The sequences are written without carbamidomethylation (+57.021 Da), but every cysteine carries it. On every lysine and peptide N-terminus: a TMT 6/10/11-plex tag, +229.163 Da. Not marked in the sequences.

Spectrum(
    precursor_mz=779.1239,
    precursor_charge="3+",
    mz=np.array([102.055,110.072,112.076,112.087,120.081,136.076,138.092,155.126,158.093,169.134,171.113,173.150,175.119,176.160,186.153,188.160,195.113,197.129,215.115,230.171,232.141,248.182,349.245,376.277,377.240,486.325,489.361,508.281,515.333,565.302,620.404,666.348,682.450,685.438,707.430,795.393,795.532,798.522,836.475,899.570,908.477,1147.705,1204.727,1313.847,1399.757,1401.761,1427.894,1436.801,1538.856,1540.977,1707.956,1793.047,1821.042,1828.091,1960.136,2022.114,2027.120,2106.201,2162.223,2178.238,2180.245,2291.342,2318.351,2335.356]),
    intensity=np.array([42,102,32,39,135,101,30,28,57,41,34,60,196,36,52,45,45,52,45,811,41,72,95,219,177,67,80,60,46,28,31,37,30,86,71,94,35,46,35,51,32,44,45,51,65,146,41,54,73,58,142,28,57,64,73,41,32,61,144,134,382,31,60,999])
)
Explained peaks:
- immonium E, 102.06
- immonium R-NH3, 112.09
- immonium F, 120.08
- y1-NH3, 158.09
- y1, 175.12
- y2-NH3, 215.12
- intact tag, 230.17
- y2, 232.14
- a1, 349.25
- b1, 377.24
- b2, 508.28
- y5, 515.33
- b3, 565.30
- y10-NH3++, 620.40
- b4, 666.35
- y7, 685.44
- b5, 795.39
- y8, 798.52
- y9, 899.57
- b6, 908.48
- y11, 1313.85
- y12, 1427.89
- b9, 1436.80
- y13, 1540.98
- b12, 1707.96
- a13, 1793.05
- b13, 1821.04
- y16, 1828.09
- prec, 2335.36
Top candidate: FMGTELNGKTLGILGLGR [confident, 99%]
Mods: only the fixed ones; Molecular formula: C99[13C]8H181N25[15N]2O28S; Calculated monoisotopic mass: 2334.3499 Da; Bond coverage: 14 of 17; Neutral mass: 2334.350 Da; Residues whose order the peaks leave open: G8-K9, L14-L16

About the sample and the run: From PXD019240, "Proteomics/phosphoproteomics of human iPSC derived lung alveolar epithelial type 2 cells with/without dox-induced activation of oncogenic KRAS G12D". Source organism: Homo sapiens. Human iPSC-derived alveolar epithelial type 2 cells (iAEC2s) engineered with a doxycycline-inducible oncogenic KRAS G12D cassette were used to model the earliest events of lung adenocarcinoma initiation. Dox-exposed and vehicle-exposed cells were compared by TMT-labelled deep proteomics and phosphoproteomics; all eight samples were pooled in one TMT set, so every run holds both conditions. Proteins were digested with trypsin. Instrument used: Q Exactive HF-X. The software merged each recognised isotope cluster into one peak at charge 1.